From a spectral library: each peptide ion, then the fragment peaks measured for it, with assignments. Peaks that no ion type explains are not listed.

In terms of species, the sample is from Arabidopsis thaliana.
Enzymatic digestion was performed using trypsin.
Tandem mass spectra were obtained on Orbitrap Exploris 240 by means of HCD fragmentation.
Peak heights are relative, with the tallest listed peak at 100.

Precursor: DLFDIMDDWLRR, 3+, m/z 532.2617
112.087, int 3 <Imm-R-NH3>
120.081, int 84 <Imm-F>
175.119, int 13 <y1+>
201.124, int 100 <a2+>
229.119, int 16 <b2+>
235.109, int 3 <internal FD-CO>
263.103, int 6 <internal FD>
315.696, int 19 <y4++>
373.210, int 15 <y5++>
376.187, int 4 <b3+>
496.241, int 9 <y7++>
552.785, int 29 <y8++>
601.787, int 2 <y9-NH3++>
610.300, int 26 <y9++>
630.384, int 4 <y4+>
683.835, int 43 <y10++>
974.451, int 4 <y7-NH3+>
Certainty: near certain, 99%

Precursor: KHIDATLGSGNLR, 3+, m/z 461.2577
110.072, int 35 <Imm-H>
175.119, int 26 <y1+>
266.163, int 6 <b2+>
273.655, int 6 <y5++>
288.206, int 7 <y2+>
324.678, int 9 <b6-H2O++>
358.711, int 7 <y7++>
402.247, int 8 <y3+>
459.270, int 18 <y4+>
546.302, int 23 <y5+>
585.310, int 13 <y6-H2O+>
603.323, int 100 <y6+>
648.350, int 22 <b6-H2O+>
666.355, int 19 <b6+>
716.410, int 15 <y7+>
Certainty: near certain, 99%

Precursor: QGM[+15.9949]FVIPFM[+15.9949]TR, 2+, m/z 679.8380
120.081, int 100 <Imm-F>
168.077, int 15 <b2-H2O+>
175.120, int 40 <y1+>
316.096, int 61 <b3-NH3+>
333.126, int 14 <b3+>
463.163, int 29 <b4-NH3+>
562.238, int 13 <b5-NH3+>
603.327, int 65 <y5-CH4SO+>
667.325, int 97 <y5+>
671.328, int 20 <prec-NH3++>
716.412, int 34 <y6-CH4SO+>
780.410, int 48 <y6+>
815.478, int 14 <y7-CH4SO+>
879.485, int 25 <y7+>
962.548, int 20 <y8-CH4SO+>
1026.546, int 17 <y8+>
Certainty: near certain, 99%